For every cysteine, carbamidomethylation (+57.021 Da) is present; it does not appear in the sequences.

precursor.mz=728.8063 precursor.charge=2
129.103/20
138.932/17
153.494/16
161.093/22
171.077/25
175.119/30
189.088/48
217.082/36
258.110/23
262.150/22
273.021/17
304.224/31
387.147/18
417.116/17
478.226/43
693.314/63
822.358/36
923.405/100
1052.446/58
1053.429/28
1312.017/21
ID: STSEETENTSESR (confidence 99%)
Precursor mass error: +1.3 ppm | Bonds covered: 8 of 12 | Protein: Silent chromatin protein ESC1 (ESC1, Q03661) | Position in protein: 433-445 | Species: Saccharomyces cerevisiae
Peak identities: 161.093 is a(2), 171.077 is b(2)-H2O, 175.119 is y(1), 189.088 is b(2), 217.082 is int. SE, 258.110 is b(3)-H2O, 262.150 is y(2), 387.147 is b(4)-H2O, 478.226 is y(4), 693.314 is y(6), 822.358 is y(7), 923.405 is y(8), 1052.446 is y(9)

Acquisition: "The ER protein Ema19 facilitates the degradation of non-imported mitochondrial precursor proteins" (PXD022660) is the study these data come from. Species in the dataset: Chlamydomonas reinhardtii and Saccharomyces cerevisiae. Proteins were proteolysed with trypsin. What were the spectra measured on? Q Exactive HF. Where isotope peaks gave a fragment's charge, it was converted to its singly charged m/z.